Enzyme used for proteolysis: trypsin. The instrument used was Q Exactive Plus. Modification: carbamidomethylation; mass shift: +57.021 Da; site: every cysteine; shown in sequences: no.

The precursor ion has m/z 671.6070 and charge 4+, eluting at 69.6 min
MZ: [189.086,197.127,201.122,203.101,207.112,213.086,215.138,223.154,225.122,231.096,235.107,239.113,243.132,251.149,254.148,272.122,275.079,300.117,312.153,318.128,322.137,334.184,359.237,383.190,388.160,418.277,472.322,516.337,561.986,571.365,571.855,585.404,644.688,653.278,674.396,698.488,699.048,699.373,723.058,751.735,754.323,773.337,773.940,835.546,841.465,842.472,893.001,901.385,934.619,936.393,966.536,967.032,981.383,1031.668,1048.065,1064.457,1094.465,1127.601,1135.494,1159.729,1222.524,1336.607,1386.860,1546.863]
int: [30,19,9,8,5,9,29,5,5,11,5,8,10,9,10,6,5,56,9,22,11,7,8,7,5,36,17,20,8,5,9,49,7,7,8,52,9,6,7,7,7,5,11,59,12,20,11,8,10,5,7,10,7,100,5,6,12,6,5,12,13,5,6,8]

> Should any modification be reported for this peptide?
None to report.

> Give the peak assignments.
[(1031.668, "y(9)+"), (835.546, "y(7)+"), (300.117, "b(3)-H2O+"), (698.488, "y(6)+"), (585.404, "y(5)+"), (418.277, "y(7)++"), (189.086, "b(2)+"), (215.138, "internal EL-CO"), (318.128, "b(3)+"), (516.337, "y(9)++"), (842.472, "y(14)++"), (197.127, "internal PV"), (472.322, "y(4)+"), (1159.729, "y(10)+"), (322.137, "internal SAY"), (231.096, "internal TE"), (893.001, "y(15)++"), (773.940, "y(13)++"), (967.032, "y(16)++ 13C"), (934.619, "y(8)+"), (243.132, "internal EL"), (201.122, "internal LS"), (571.855, "y(10)-NH3++"), (251.149, "internal HL"), (699.048, "y(17)+++"), (213.086, "internal TE-H2O"), (1546.863, "y(13)+"), (359.237, "y(3)+"), (203.101, "internal TE-CO"), (239.113, "internal TH"), (561.986, "y(14)+++"), (966.536, "y(16)++"), (751.735, "y(19)+++"), (644.688, "y(16)+++"), (754.323, "b(13)-NH3++"), (334.184, "internal PVH"), (1386.860, "y(12)+"), (225.122, "internal EL-H2O"), (207.112, "internal AY-CO"), (235.107, "internal AY"), (1048.065, "y(17)++"), (275.079, "internal CN"), (388.160, "internal CNL"), (223.154, "internal HL-CO")]

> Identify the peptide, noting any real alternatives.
{"STELSAYFTHCNLQPVHLLLALR": "99%"}

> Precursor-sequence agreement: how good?
The calculated value is m/z 671.6061, and the resulting error is +1.4 ppm.

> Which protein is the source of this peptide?
Coatomer subunit alpha (PHATRDRAFT_21929, B7G4Z7), residues 1129 to 1151.